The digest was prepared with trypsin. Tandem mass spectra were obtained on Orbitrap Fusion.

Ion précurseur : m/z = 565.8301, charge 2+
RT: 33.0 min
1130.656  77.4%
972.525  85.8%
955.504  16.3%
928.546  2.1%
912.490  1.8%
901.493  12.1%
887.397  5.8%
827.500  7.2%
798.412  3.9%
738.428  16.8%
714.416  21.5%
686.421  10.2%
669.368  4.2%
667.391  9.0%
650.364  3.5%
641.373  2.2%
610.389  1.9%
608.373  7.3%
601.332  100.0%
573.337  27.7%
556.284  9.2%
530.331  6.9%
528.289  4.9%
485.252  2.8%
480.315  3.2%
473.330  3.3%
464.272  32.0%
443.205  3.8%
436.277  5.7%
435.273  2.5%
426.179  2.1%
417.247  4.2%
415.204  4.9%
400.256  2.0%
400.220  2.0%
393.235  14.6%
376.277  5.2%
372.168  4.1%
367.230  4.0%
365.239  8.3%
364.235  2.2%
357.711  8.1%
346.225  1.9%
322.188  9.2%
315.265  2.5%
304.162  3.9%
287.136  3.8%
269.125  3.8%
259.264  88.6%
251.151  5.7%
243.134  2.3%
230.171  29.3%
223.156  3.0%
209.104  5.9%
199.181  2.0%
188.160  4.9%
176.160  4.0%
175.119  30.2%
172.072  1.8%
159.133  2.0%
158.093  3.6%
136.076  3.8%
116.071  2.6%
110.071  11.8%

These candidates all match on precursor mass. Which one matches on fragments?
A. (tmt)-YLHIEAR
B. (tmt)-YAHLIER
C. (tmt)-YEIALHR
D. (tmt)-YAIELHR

The answer is (tmt)-YAHLIER, option B.

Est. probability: 0.99
Peaks accounted for:
175.12 y1
304.16 y2
417.25 y3
530.33 y4
667.39 y5
738.43 y6
393.24 b1
464.27 b2
601.33 b3
714.42 b4
357.71 b4(2+)
827.50 b5
158.09 y1-17
287.14 y2-17
400.22 y3-17
650.36 y5-17
365.24 a1
436.28 a2
573.34 a3
686.42 a4
1130.66 precursor
209.10 int. AH
223.16 int. HL-28
243.13 int. IE
251.15 int. HL
322.19 int. AHL
364.24 int. HLI
435.27 int. AHLI
110.07 H immonium
136.08 Y immonium
230.17 whole tag